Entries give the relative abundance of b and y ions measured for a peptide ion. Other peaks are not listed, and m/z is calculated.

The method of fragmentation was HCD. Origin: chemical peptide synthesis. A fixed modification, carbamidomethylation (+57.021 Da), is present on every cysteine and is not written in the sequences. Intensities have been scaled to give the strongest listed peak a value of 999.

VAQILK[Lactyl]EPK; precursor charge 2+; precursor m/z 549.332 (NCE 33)
MZ:686.408 | ab:999 | assignment:y5
MZ:799.492 | ab:933 | assignment:y6
MZ:244.166 | ab:782 | assignment:y2
MZ:573.324 | ab:659 | assignment:y4
MZ:299.171 | ab:539 | assignment:b3
MZ:147.113 | ab:485 | assignment:y1
MZ:171.113 | ab:431 | assignment:b2
MZ:927.551 | ab:380 | assignment:y7
MZ:998.588 | ab:250 | assignment:y8
MZ:373.208 | ab:222 | assignment:y3
MZ:343.708 | ab:143 | assignment:y5²⁺
MZ:412.255 | ab:128 | assignment:b4

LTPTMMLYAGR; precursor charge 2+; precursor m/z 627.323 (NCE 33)
MZ:841.406 | ab:999 | assignment:y7
MZ:1039.506 | ab:994 | assignment:y9
MZ:942.454 | ab:794 | assignment:y8
MZ:710.365 | ab:775 | assignment:y6
MZ:579.325 | ab:438 | assignment:y5
MZ:466.241 | ab:435 | assignment:y4
MZ:520.257 | ab:380 | assignment:y9²⁺
MZ:175.119 | ab:289 | assignment:y1
MZ:215.139 | ab:177 | assignment:b2
MZ:303.178 | ab:99 | assignment:y3
MZ:232.140 | ab:69 | assignment:y2
MZ:570.781 | ab:33 | assignment:y10²⁺

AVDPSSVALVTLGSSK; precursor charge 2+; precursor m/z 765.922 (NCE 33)
MZ:875.520 | ab:999 | assignment:y9
MZ:592.330 | ab:515 | assignment:y6
MZ:1245.705 | ab:499 | assignment:y13
MZ:804.483 | ab:480 | assignment:y8
MZ:1061.620 | ab:423 | assignment:y11
MZ:691.398 | ab:420 | assignment:y7
MZ:171.113 | ab:377 | assignment:b2
MZ:1148.652 | ab:370 | assignment:y12
MZ:974.588 | ab:335 | assignment:y10
MZ:378.198 | ab:284 | assignment:y4
MZ:286.140 | ab:283 | assignment:b3
MZ:623.356 | ab:238 | assignment:y13²⁺
MZ:1360.732 | ab:196 | assignment:y14
MZ:491.282 | ab:193 | assignment:y5
MZ:557.257 | ab:163 | assignment:b6
MZ:321.177 | ab:91 | assignment:y3
MZ:234.145 | ab:57 | assignment:y2
MZ:656.325 | ab:42 | assignment:b7
MZ:147.113 | ab:35 | assignment:y1
MZ:727.362 | ab:25 | assignment:b8
MZ:383.193 | ab:20 | assignment:b4
MZ:840.446 | ab:17 | assignment:b9
MZ:470.225 | ab:17 | assignment:b5
MZ:438.263 | ab:11 | assignment:y9²⁺
MZ:1040.562 | ab:9 | assignment:b11
MZ:680.870 | ab:5 | assignment:y14²⁺

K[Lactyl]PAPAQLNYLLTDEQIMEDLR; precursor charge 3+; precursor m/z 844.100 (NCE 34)
MZ:288.203 | ab:999 | assignment:y2
MZ:175.119 | ab:952 | assignment:y1
MZ:1055.552 | ab:503 | assignment:b9
MZ:528.280 | ab:480 | assignment:b9²⁺
MZ:663.313 | ab:443 | assignment:y5
MZ:892.489 | ab:402 | assignment:b8
MZ:1249.573 | ab:392 | assignment:y10
MZ:369.213 | ab:352 | assignment:b3
MZ:776.397 | ab:322 | assignment:y6
MZ:904.456 | ab:309 | assignment:y7
MZ:1033.498 | ab:279 | assignment:y8
MZ:665.362 | ab:270 | assignment:b6
MZ:1148.525 | ab:187 | assignment:y9
MZ:532.273 | ab:181 | assignment:y4
MZ:1168.636 | ab:160 | assignment:b10
MZ:1362.657 | ab:141 | assignment:y11
MZ:333.184 | ab:124 | assignment:b6²⁺
MZ:537.303 | ab:109 | assignment:b5
MZ:641.364 | ab:99 | assignment:b11²⁺
MZ:778.446 | ab:99 | assignment:b7
MZ:298.176 | ab:99 | assignment:b2
MZ:446.748 | ab:98 | assignment:b8²⁺
MZ:403.230 | ab:92 | assignment:y3

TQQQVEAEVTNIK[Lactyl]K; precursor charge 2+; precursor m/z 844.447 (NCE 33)
MZ:230.114 | ab:999 | assignment:b2
MZ:1103.594 | ab:960 | assignment:y9
MZ:347.229 | ab:759 | assignment:y2
MZ:1202.663 | ab:598 | assignment:y10
MZ:974.552 | ab:542 | assignment:y8
MZ:675.404 | ab:440 | assignment:y5
MZ:358.172 | ab:379 | assignment:b3
MZ:774.472 | ab:370 | assignment:y6
MZ:903.515 | ab:263 | assignment:y7
MZ:574.356 | ab:243 | assignment:y4
MZ:486.231 | ab:241 | assignment:b4
MZ:1330.721 | ab:228 | assignment:y11
MZ:460.313 | ab:217 | assignment:y3
MZ:1458.780 | ab:166 | assignment:y12
MZ:147.113 | ab:140 | assignment:y1
MZ:585.299 | ab:117 | assignment:b5

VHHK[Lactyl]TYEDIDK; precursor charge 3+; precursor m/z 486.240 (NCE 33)
MZ:147.113 | ab:999 | assignment:y1
MZ:262.140 | ab:517 | assignment:y2
MZ:619.293 | ab:424 | assignment:y5
MZ:338.182 | ab:422 | assignment:b5²⁺
MZ:374.194 | ab:380 | assignment:b3
MZ:490.251 | ab:353 | assignment:y4
MZ:237.135 | ab:338 | assignment:b2
MZ:375.224 | ab:263 | assignment:y3
MZ:782.357 | ab:254 | assignment:y6
MZ:883.404 | ab:221 | assignment:y7
MZ:679.323 | ab:194 | assignment:y10²⁺
MZ:1083.520 | ab:162 | assignment:y8
MZ:675.357 | ab:155 | assignment:b5
MZ:541.749 | ab:142 | assignment:b8²⁺
MZ:574.310 | ab:121 | assignment:b4
MZ:610.793 | ab:112 | assignment:y9²⁺
MZ:1082.490 | ab:76 | assignment:b8
MZ:287.658 | ab:64 | assignment:b4²⁺

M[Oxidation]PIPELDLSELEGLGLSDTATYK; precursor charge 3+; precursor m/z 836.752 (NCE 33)
MZ:955.473 | ab:999 | assignment:y9
MZ:1141.545 | ab:640 | assignment:b10
MZ:785.368 | ab:515 | assignment:y7
MZ:1125.579 | ab:390 | assignment:y11
MZ:358.180 | ab:284 | assignment:b3
MZ:898.452 | ab:282 | assignment:y8
MZ:925.470 | ab:278 | assignment:b8
MZ:583.309 | ab:217 | assignment:y5
MZ:812.386 | ab:215 | assignment:b7
MZ:1254.621 | ab:203 | assignment:y12
MZ:1254.629 | ab:203 | assignment:b11
MZ:698.336 | ab:194 | assignment:y6
MZ:310.176 | ab:186 | assignment:y2
MZ:147.113 | ab:178 | assignment:y1
MZ:411.224 | ab:174 | assignment:y3
MZ:1012.502 | ab:132 | assignment:b9
MZ:482.261 | ab:115 | assignment:y4
MZ:1440.693 | ab:96 | assignment:b13
MZ:697.359 | ab:86 | assignment:b6
MZ:245.095 | ab:85 | assignment:b2
MZ:1068.557 | ab:83 | assignment:y10
MZ:584.275 | ab:61 | assignment:b5
MZ:627.814 | ab:57 | assignment:y12²⁺
MZ:1367.705 | ab:25 | assignment:y13
MZ:1383.671 | ab:21 | assignment:b12
MZ:534.782 | ab:16 | assignment:y10²⁺

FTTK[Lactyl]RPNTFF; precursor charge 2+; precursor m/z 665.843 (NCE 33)
MZ:1082.563 | ab:999 | assignment:y8
MZ:1018.532 | ab:377 | assignment:b8
MZ:249.123 | ab:352 | assignment:b2
MZ:981.515 | ab:331 | assignment:y7
MZ:313.155 | ab:329 | assignment:y2
MZ:166.086 | ab:322 | assignment:y1
MZ:1183.611 | ab:290 | assignment:y9
MZ:917.484 | ab:281 | assignment:b7
MZ:706.388 | ab:272 | assignment:b5
MZ:781.399 | ab:226 | assignment:y6
MZ:1165.600 | ab:159 | assignment:b9
MZ:509.769 | ab:114 | assignment:b8²⁺
MZ:625.298 | ab:87 | assignment:y5
MZ:459.246 | ab:64 | assignment:b7²⁺
MZ:583.304 | ab:17 | assignment:b9²⁺
MZ:402.224 | ab:14 | assignment:b6²⁺
MZ:803.441 | ab:14 | assignment:b6
MZ:353.698 | ab:10 | assignment:b5²⁺
MZ:550.287 | ab:10 | assignment:b4
MZ:414.202 | ab:10 | assignment:y3
MZ:541.785 | ab:9 | assignment:y8²⁺
MZ:592.309 | ab:8 | assignment:y9²⁺

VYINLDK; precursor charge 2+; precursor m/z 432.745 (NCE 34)
MZ:490.266 | ab:999 | assignment:b4
MZ:147.113 | ab:928 | assignment:y1
MZ:489.267 | ab:504 | assignment:y4
MZ:602.351 | ab:471 | assignment:y5
MZ:262.140 | ab:452 | assignment:y2
MZ:375.224 | ab:346 | assignment:y3
MZ:263.139 | ab:146 | assignment:b2
MZ:603.350 | ab:144 | assignment:b5
MZ:376.223 | ab:53 | assignment:b3

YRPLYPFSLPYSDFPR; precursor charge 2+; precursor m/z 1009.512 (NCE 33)
MZ:419.240 | ab:999 | assignment:y3
MZ:1599.784 | ab:541 | assignment:b13
MZ:1325.652 | ab:440 | assignment:y11
MZ:320.172 | ab:418 | assignment:b2
MZ:1698.853 | ab:355 | assignment:y14
MZ:175.119 | ab:351 | assignment:y1
MZ:1601.800 | ab:305 | assignment:y13
MZ:1137.609 | ab:149 | assignment:b9
MZ:272.172 | ab:134 | assignment:y2
MZ:881.415 | ab:127 | assignment:y7
MZ:1488.716 | ab:109 | assignment:y12
MZ:693.372 | ab:108 | assignment:b5
MZ:1024.525 | ab:84 | assignment:b8
MZ:937.493 | ab:65 | assignment:b7
MZ:994.499 | ab:58 | assignment:y8

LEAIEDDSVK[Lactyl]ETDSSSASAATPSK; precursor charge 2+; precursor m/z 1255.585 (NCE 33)
MZ:331.198 | ab:999 | assignment:y3
MZ:314.171 | ab:975 | assignment:b3
MZ:243.134 | ab:955 | assignment:b2
MZ:432.245 | ab:405 | assignment:y4
MZ:1209.559 | ab:290 | assignment:y13
MZ:1538.718 | ab:252 | assignment:y15
MZ:661.352 | ab:216 | assignment:y7
MZ:234.145 | ab:210 | assignment:y2
MZ:993.485 | ab:188 | assignment:y11
MZ:1338.602 | ab:174 | assignment:y14
MZ:503.282 | ab:174 | assignment:y5
MZ:574.320 | ab:121 | assignment:y6
MZ:1108.512 | ab:115 | assignment:y12
MZ:732.389 | ab:113 | assignment:y8
MZ:147.113 | ab:111 | assignment:y1
MZ:819.421 | ab:82 | assignment:y9
MZ:906.453 | ab:76 | assignment:y10

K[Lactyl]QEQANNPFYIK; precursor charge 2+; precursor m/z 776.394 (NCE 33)
MZ:329.182 | ab:999 | assignment:b2
MZ:667.381 | ab:859 | assignment:y5
MZ:1223.605 | ab:753 | assignment:y10
MZ:147.113 | ab:521 | assignment:y1
MZ:260.197 | ab:416 | assignment:y2
MZ:966.504 | ab:407 | assignment:y8
MZ:458.225 | ab:407 | assignment:b3
MZ:423.260 | ab:356 | assignment:y3
MZ:895.467 | ab:325 | assignment:y7
MZ:1094.563 | ab:250 | assignment:y9
MZ:885.406 | ab:238 | assignment:b7
MZ:781.424 | ab:187 | assignment:y6
MZ:443.207 | ab:132 | assignment:b7²⁺
MZ:1351.664 | ab:130 | assignment:y11
MZ:586.283 | ab:112 | assignment:b4
MZ:570.329 | ab:84 | assignment:y4
MZ:657.320 | ab:79 | assignment:b5
MZ:1129.527 | ab:53 | assignment:b9
MZ:491.733 | ab:40 | assignment:b8²⁺
MZ:771.363 | ab:37 | assignment:b6

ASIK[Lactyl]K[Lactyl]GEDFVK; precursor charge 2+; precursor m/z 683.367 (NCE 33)
MZ:894.457 | ab:999 | assignment:y7
MZ:694.341 | ab:872 | assignment:y6
MZ:1094.573 | ab:672 | assignment:y8
MZ:547.790 | ab:340 | assignment:y8²⁺
MZ:147.113 | ab:320 | assignment:y1
MZ:393.250 | ab:147 | assignment:y3
MZ:508.277 | ab:139 | assignment:y4
MZ:246.181 | ab:130 | assignment:y2
MZ:472.277 | ab:123 | assignment:b4
MZ:1207.657 | ab:117 | assignment:y9
MZ:159.076 | ab:89 | assignment:b2
MZ:272.160 | ab:61 | assignment:b3
MZ:604.332 | ab:52 | assignment:y9²⁺
MZ:637.319 | ab:46 | assignment:y5
MZ:1294.689 | ab:24 | assignment:y10
MZ:447.732 | ab:19 | assignment:y7²⁺
MZ:672.393 | ab:13 | assignment:b5

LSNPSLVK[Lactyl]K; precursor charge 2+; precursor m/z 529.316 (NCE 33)
MZ:743.466 | ab:999 | assignment:y6
MZ:347.229 | ab:428 | assignment:y2
MZ:372.237 | ab:398 | assignment:y6²⁺
MZ:944.541 | ab:275 | assignment:y8
MZ:857.509 | ab:245 | assignment:y7
MZ:446.297 | ab:245 | assignment:y3
MZ:201.123 | ab:231 | assignment:b2
MZ:646.413 | ab:227 | assignment:y5
MZ:559.381 | ab:154 | assignment:y4
MZ:147.113 | ab:140 | assignment:y1
MZ:315.166 | ab:46 | assignment:b3
MZ:429.258 | ab:41 | assignment:y7²⁺
MZ:711.404 | ab:31 | assignment:b7
MZ:499.251 | ab:10 | assignment:b5